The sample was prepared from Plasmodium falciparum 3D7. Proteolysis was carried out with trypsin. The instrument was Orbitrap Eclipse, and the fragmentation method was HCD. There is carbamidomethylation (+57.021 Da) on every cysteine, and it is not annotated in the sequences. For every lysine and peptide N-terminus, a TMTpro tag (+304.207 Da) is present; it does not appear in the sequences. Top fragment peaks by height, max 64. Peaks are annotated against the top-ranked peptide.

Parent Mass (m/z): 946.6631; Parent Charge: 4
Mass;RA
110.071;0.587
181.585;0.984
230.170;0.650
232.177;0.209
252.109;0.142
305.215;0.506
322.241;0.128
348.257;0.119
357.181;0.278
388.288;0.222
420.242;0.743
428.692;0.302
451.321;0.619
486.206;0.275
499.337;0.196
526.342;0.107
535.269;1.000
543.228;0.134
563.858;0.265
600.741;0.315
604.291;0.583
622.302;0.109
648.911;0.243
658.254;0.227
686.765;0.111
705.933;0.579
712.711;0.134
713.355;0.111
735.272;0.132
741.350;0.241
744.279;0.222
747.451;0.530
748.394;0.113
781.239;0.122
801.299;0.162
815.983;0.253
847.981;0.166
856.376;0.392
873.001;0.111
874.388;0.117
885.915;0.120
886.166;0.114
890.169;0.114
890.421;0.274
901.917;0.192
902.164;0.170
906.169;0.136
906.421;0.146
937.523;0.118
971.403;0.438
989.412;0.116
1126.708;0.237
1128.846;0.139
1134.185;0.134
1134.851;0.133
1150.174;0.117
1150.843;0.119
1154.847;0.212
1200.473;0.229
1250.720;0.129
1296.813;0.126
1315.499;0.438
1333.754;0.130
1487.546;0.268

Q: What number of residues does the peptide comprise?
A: 24 residues long.

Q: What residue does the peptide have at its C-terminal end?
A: The residue is lysine (K).

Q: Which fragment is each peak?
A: [(110.07, "immonium H"), (252.11, "NH internal"), (305.22, "cleaved tag"), (420.24, "b1"), (428.69, "b5-98(2+)"), (451.32, "y1"), (486.21, "b6-98(2+)"), (499.34, "y3(2+)"), (535.27, "b2"), (543.23, "b7-98(2+)"), (563.86, "y4(2+)"), (600.74, "b8-98(2+)"), (604.29, "b3-98"), (648.91, "y6(2+)"), (658.25, "b9-98(2+)"), (686.77, "b10-98(2+)"), (705.93, "y7(2+)"), (741.35, "b4-98"), (744.28, "b11-98(2+)"), (801.30, "b12-98(2+)"), (815.98, "y9-64(2+)"), (847.98, "y9(2+)"), (856.38, "b5-98"), (971.40, "b6-98"), (1126.71, "y4"), (1200.47, "b8-98"), (1296.81, "y6"), (1315.50, "b9-98"), (1487.55, "b11-98")]

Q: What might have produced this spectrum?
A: DDS(+79.97)HDDNDDGDNM(+15.99)ENHM(+15.99)NGIENKK
Confidence: 99%

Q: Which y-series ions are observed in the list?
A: y1, y3, y4, y6, y7 and y9.

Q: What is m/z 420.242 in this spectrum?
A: Ion: b1. m/z: 420.242. Corresponds to the first residue (D), charge 1+.